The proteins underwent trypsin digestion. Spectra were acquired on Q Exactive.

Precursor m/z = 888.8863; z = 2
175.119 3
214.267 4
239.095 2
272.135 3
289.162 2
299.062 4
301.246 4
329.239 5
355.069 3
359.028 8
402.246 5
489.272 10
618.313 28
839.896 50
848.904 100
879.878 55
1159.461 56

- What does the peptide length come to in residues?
  11 amino acid residues.

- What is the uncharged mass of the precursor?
  Evaluating 2 × (m/z − 1.00728) gives 1775.758 Da.

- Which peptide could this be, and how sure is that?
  {"(+229.16)-VC(+57.02)EPC(+57.02)Y(+79.97)EQLNR": "99%"}

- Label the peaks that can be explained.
  175.119 y1; 289.162 y2; 402.246 y3; 1159.461 y8; 329.239 b1; 489.272 b2; 618.313 b3; 272.135 y2-17; 301.246 a1; 839.896 p-98^2; 879.878 p-18^2

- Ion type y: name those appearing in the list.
  y1, y2, y3 and y8.